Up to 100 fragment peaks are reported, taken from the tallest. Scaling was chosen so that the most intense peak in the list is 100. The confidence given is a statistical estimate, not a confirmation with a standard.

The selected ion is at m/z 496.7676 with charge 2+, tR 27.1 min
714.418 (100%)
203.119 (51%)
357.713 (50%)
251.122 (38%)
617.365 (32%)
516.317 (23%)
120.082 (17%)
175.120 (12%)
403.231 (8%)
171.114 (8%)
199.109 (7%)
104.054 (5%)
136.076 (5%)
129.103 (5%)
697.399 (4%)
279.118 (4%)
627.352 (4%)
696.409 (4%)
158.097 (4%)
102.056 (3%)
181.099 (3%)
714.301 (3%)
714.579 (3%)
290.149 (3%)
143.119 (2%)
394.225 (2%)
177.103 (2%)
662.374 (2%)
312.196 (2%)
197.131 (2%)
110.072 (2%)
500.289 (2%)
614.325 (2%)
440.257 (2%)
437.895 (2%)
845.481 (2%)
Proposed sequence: FMPTLLDR, 0.99
Chemical formula: C45H73N11O12S
Calculated mass: 991.5161 Da
Explained intensity: 76%
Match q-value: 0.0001
Taxon: Acididesulfobacillus acetoxydans
Order not shown by the fragments: F1-M2
Fragment matches: y6 (714.42), y6++ (357.71), a2 (251.12), y5 (617.37), y4 (516.32), Imm-F (120.08), y1 (175.12), y3 (403.23), int. PT-CO (171.11), int. PT (199.11), Imm-M (104.05), y6-NH3 (697.40), b2 (279.12), y6-H2O (696.41), int. PT-H2O (181.10), y2 (290.15), int. PTL (312.20)

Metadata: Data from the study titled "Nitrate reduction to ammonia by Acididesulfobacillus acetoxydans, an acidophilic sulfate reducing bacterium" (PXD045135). The biological material was derived from Acididesulfobacillus acetoxydans. Experimental condition: strain: DSM 29876; material: cells; medium: anoxic basal medium with glycerol and yeast extract; time: mid-exponential phase; treatment: nitrate as electron acceptor (20 mM nitrate). Protease: trypsin. Spectra were recorded on Orbitrap Exploris 480 using HCD fragmentation.